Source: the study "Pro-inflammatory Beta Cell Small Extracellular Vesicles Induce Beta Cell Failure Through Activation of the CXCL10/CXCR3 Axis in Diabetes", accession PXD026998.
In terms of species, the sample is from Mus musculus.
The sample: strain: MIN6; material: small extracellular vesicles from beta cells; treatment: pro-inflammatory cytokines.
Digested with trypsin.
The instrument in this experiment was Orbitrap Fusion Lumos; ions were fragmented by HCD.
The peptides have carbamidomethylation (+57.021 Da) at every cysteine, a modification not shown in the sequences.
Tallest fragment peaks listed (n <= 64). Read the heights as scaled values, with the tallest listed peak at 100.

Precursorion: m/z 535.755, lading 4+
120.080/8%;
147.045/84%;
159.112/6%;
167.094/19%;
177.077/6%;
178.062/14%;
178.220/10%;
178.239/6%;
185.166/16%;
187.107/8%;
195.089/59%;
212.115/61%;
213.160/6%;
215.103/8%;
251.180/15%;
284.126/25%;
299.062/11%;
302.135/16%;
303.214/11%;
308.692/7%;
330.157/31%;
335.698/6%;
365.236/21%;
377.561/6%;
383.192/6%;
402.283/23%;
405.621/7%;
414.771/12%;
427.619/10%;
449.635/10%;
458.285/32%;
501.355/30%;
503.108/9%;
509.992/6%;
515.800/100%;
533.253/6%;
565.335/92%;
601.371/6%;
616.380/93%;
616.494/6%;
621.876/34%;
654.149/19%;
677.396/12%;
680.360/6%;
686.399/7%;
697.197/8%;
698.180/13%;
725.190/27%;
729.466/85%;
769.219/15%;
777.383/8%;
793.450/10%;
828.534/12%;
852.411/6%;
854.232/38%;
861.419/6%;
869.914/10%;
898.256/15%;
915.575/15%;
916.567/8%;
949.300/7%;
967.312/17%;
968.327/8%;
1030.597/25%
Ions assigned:
- 159.112: int. SV-CO
- 167.094: a2
- 177.077: b2-H2O
- 185.166: int. LV-CO
- 187.107: int. SV
- 195.089: b2
- 213.160: int. LV
- 215.103: int. VD
- 251.180: y4²⁺
- 284.126: int. VDS-H2O
- 302.135: int. VDS
- 303.214: y2
- 308.692: y5²⁺
- 330.157: a3
- 365.236: y6²⁺
- 402.283: y3
- 414.771: y7²⁺
- 449.635: b8²⁺
- 458.285: y8²⁺
- 501.355: y4
- 515.800: y9²⁺
- 565.335: y10²⁺
- 616.380: y5
- 621.876: y11²⁺
- 677.396: y12-H2O²⁺
- 686.399: y12²⁺
- 698.180: b6
- 729.466: y6
- 769.219: b7
- 828.534: y7
- 898.256: b8
- 915.575: y8
- 1030.597: y9
Likeliest peptide: GHYTEGAELVDSVLDVVRK with an iron(III) ion in place of three protons (+52.911 Da) (unlocalised) [fairly confident, 90%]
Observed mass: 2138.991 Da